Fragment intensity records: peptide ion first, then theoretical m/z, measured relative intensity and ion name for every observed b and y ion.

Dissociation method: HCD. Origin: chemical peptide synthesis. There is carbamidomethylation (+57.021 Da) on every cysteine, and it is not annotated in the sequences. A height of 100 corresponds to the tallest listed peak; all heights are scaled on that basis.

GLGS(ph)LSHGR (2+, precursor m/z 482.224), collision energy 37
mz:171.113 | intensity:24 | annotation:b2
mz:175.119 | intensity:20 | annotation:y1
mz:228.134 | intensity:4 | annotation:b3
mz:228.619 | intensity:7 | annotation:y4++
mz:232.140 | intensity:28 | annotation:y2
mz:285.161 | intensity:1 | annotation:y5++
mz:369.199 | intensity:38 | annotation:y3
mz:456.231 | intensity:100 | annotation:y4
mz:569.315 | intensity:20 | annotation:y5

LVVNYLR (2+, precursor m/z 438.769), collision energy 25
mz:175.119 | intensity:3 | annotation:y1
mz:213.160 | intensity:33 | annotation:b2
mz:288.203 | intensity:2 | annotation:y2
mz:312.228 | intensity:2 | annotation:b3
mz:332.692 | intensity:4 | annotation:y5++
mz:451.266 | intensity:5 | annotation:y3
mz:565.309 | intensity:24 | annotation:y4
mz:664.378 | intensity:100 | annotation:y5
mz:763.446 | intensity:10 | annotation:y6

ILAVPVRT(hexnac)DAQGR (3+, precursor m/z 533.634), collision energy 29
mz:227.175 | intensity:14 | annotation:b2
mz:298.213 | intensity:9 | annotation:b3
mz:397.281 | intensity:1 | annotation:b4
mz:431.236 | intensity:5 | annotation:y4
mz:601.810 | intensity:39 | annotation:y9++
mz:651.344 | intensity:11 | annotation:y10++
mz:686.863 | intensity:100 | annotation:y11++
mz:743.405 | intensity:23 | annotation:y12++

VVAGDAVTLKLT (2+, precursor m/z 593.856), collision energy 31
mz:120.066 | intensity:14 | annotation:y1
mz:199.144 | intensity:100 | annotation:b2
mz:233.150 | intensity:8 | annotation:y2
mz:270.181 | intensity:14 | annotation:b3
mz:361.245 | intensity:34 | annotation:y3
mz:474.329 | intensity:11 | annotation:y4
mz:513.267 | intensity:10 | annotation:b6
mz:575.376 | intensity:27 | annotation:y5
mz:674.445 | intensity:15 | annotation:y6
mz:745.482 | intensity:13 | annotation:y7
mz:860.509 | intensity:6 | annotation:y8
mz:917.530 | intensity:29 | annotation:y9
mz:988.567 | intensity:91 | annotation:y10
mz:1087.636 | intensity:14 | annotation:y11

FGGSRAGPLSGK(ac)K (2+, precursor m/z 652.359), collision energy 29
mz:147.113 | intensity:79 | annotation:y1
mz:317.218 | intensity:36 | annotation:y2
mz:374.240 | intensity:38 | annotation:y3
mz:461.272 | intensity:53 | annotation:y4
mz:505.252 | intensity:6 | annotation:b5
mz:550.315 | intensity:9 | annotation:y11++
mz:578.825 | intensity:26 | annotation:y12++
mz:579.307 | intensity:25 | annotation:b12++
mz:633.310 | intensity:20 | annotation:b7
mz:671.409 | intensity:10 | annotation:y6
mz:728.430 | intensity:25 | annotation:y7
mz:799.467 | intensity:21 | annotation:y8
mz:843.447 | intensity:64 | annotation:b9
mz:930.479 | intensity:50 | annotation:b10
mz:987.501 | intensity:36 | annotation:b11
mz:1157.606 | intensity:100 | annotation:b12

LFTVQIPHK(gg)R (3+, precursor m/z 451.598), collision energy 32
mz:175.119 | intensity:5 | annotation:y1
mz:261.160 | intensity:8 | annotation:b2
mz:277.662 | intensity:2 | annotation:y3++
mz:326.188 | intensity:11 | annotation:y4++
mz:362.207 | intensity:1 | annotation:b3
mz:382.730 | intensity:2 | annotation:y5++
mz:417.257 | intensity:4 | annotation:y2
mz:446.759 | intensity:3 | annotation:y6++
mz:496.293 | intensity:4 | annotation:y7++
mz:546.817 | intensity:6 | annotation:y8++
mz:554.316 | intensity:6 | annotation:y3
mz:620.352 | intensity:2 | annotation:y9++
mz:651.369 | intensity:100 | annotation:y4
mz:764.453 | intensity:16 | annotation:y5
mz:892.511 | intensity:16 | annotation:y6
mz:991.580 | intensity:2 | annotation:y7

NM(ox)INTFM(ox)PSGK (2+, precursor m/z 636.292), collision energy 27
mz:147.113 | intensity:2 | annotation:y1
mz:204.134 | intensity:8 | annotation:y2
mz:262.086 | intensity:100 | annotation:b2
mz:291.166 | intensity:3 | annotation:y3
mz:375.170 | intensity:20 | annotation:b3
mz:388.219 | intensity:63 | annotation:y4
mz:489.213 | intensity:5 | annotation:b4
mz:535.254 | intensity:15 | annotation:y5
mz:579.270 | intensity:6 | annotation:y10++
mz:590.260 | intensity:4 | annotation:b5
mz:682.323 | intensity:18 | annotation:y6
mz:737.329 | intensity:1 | annotation:b6
mz:783.371 | intensity:22 | annotation:y7
mz:884.364 | intensity:5 | annotation:b7
mz:897.413 | intensity:69 | annotation:y8
mz:1010.498 | intensity:65 | annotation:y9

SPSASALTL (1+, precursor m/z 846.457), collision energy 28
mz:185.092 | intensity:11 | annotation:b2
mz:233.150 | intensity:11 | annotation:y2
mz:272.124 | intensity:9 | annotation:b3
mz:343.161 | intensity:36 | annotation:b4
mz:346.234 | intensity:3 | annotation:y3
mz:430.193 | intensity:32 | annotation:b5
mz:501.230 | intensity:100 | annotation:b6
mz:504.303 | intensity:4 | annotation:y5
mz:575.340 | intensity:2 | annotation:y6
mz:614.314 | intensity:97 | annotation:b7
mz:715.362 | intensity:40 | annotation:b8
mz:759.425 | intensity:3 | annotation:y8

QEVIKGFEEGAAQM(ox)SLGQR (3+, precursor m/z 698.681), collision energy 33
mz:175.119 | intensity:24 | annotation:y1
mz:258.108 | intensity:27 | annotation:b2
mz:303.178 | intensity:8 | annotation:y2
mz:354.179 | intensity:3 | annotation:y6++
mz:357.177 | intensity:23 | annotation:b3
mz:360.199 | intensity:73 | annotation:y3
mz:418.208 | intensity:11 | annotation:y7++
mz:453.727 | intensity:10 | annotation:y8++
mz:470.261 | intensity:9 | annotation:b4
mz:473.283 | intensity:34 | annotation:y4
mz:559.280 | intensity:2 | annotation:b10++
mz:560.315 | intensity:100 | annotation:y5
mz:594.798 | intensity:3 | annotation:b11++
mz:630.317 | intensity:8 | annotation:b12++
mz:707.350 | intensity:79 | annotation:y6
mz:720.333 | intensity:9 | annotation:y13++
mz:802.446 | intensity:2 | annotation:b7
mz:812.891 | intensity:12 | annotation:y15++
mz:835.409 | intensity:55 | annotation:y7
mz:869.433 | intensity:7 | annotation:y16++
mz:906.446 | intensity:42 | annotation:y8
mz:918.967 | intensity:8 | annotation:y17++
mz:931.488 | intensity:8 | annotation:b8
mz:977.483 | intensity:8 | annotation:y9
mz:1034.505 | intensity:16 | annotation:y10
mz:1117.552 | intensity:2 | annotation:b10
mz:1163.547 | intensity:7 | annotation:y11
mz:1188.589 | intensity:6 | annotation:b11
mz:1259.627 | intensity:5 | annotation:b12
mz:1292.590 | intensity:2 | annotation:y12
mz:1387.685 | intensity:2 | annotation:b13

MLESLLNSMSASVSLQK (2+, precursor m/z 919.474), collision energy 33
mz:147.113 | intensity:10 | annotation:y1
mz:245.132 | intensity:79 | annotation:b2
mz:275.171 | intensity:23 | annotation:y2
mz:374.174 | intensity:40 | annotation:b3
mz:388.255 | intensity:22 | annotation:y3
mz:461.206 | intensity:33 | annotation:b4
mz:475.287 | intensity:100 | annotation:y4
mz:574.291 | intensity:15 | annotation:b5
mz:574.356 | intensity:17 | annotation:y5
mz:661.388 | intensity:44 | annotation:y6
mz:687.375 | intensity:8 | annotation:b6
mz:732.425 | intensity:28 | annotation:y7
mz:819.457 | intensity:59 | annotation:y8
mz:888.450 | intensity:3 | annotation:b8
mz:950.498 | intensity:37 | annotation:y9
mz:1037.530 | intensity:54 | annotation:y10
mz:1151.573 | intensity:82 | annotation:y11
mz:1264.657 | intensity:58 | annotation:y12
mz:1377.741 | intensity:10 | annotation:y13
mz:1464.773 | intensity:15 | annotation:y14
mz:1593.815 | intensity:2 | annotation:y15

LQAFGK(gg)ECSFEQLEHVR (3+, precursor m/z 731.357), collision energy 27
mz:175.119 | intensity:6 | annotation:y1
mz:242.150 | intensity:46 | annotation:b2
mz:274.187 | intensity:4 | annotation:y2
mz:313.187 | intensity:20 | annotation:b3
mz:411.246 | intensity:9 | annotation:y3
mz:460.255 | intensity:2 | annotation:b4
mz:529.275 | intensity:2 | annotation:y8++
mz:540.289 | intensity:11 | annotation:y4
mz:652.806 | intensity:4 | annotation:y10++
mz:653.373 | intensity:6 | annotation:y5
mz:717.328 | intensity:7 | annotation:y11++
mz:759.415 | intensity:2 | annotation:b6
mz:781.432 | intensity:8 | annotation:y6
mz:838.396 | intensity:7 | annotation:y12++
mz:866.907 | intensity:34 | annotation:y13++
mz:910.474 | intensity:8 | annotation:y7
mz:940.441 | intensity:35 | annotation:y14++
mz:975.960 | intensity:100 | annotation:y15++
mz:1039.989 | intensity:4 | annotation:y16++
mz:1057.542 | intensity:5 | annotation:y8
mz:1144.575 | intensity:4 | annotation:y9
mz:1282.589 | intensity:2 | annotation:b10
mz:1304.605 | intensity:5 | annotation:y10
mz:1433.648 | intensity:4 | annotation:y11

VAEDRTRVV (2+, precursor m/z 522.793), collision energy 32
mz:118.086 | intensity:2 | annotation:y1
mz:171.113 | intensity:11 | annotation:b2
mz:217.155 | intensity:2 | annotation:y2
mz:300.155 | intensity:1 | annotation:b3
mz:315.706 | intensity:31 | annotation:y5++
mz:373.219 | intensity:26 | annotation:y6++
mz:414.720 | intensity:18 | annotation:b7++
mz:437.741 | intensity:2 | annotation:y7++
mz:464.254 | intensity:5 | annotation:b8++
mz:473.259 | intensity:100 | annotation:y8++
mz:474.303 | intensity:5 | annotation:y4
mz:571.283 | intensity:2 | annotation:b5